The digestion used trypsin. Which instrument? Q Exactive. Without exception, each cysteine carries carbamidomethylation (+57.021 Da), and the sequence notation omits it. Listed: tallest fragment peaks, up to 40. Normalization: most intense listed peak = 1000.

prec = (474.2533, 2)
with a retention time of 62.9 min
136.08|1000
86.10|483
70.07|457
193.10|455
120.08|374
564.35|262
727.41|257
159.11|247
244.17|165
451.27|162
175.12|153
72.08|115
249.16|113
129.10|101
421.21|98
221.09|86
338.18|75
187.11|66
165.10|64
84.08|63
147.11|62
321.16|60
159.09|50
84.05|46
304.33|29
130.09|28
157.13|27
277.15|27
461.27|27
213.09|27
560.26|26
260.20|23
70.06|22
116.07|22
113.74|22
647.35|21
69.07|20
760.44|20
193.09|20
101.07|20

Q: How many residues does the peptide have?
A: Residues: 7.

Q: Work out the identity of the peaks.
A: 175.12 y1 +R, 338.18 y2 +Y, 451.27 y3 +I, 564.35 y4 +L, 727.41 y5 +Y, 221.09 b2 +GY, 321.16 y2-NH3, 193.10 a2, 249.16 YL-CO internal, 277.15 YL internal, 86.10 immonium L/I, 136.08 immonium Y

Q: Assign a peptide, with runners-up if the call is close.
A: GYYLIYR - 0.99

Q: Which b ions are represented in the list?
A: b2.

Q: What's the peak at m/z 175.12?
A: At m/z 175.12 the ion is y1, which denotes the last residue (R), charge 1+.

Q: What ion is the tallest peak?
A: The peak at m/z 136.08 is assigned to immonium Y, which represents the immonium ion of tyrosine.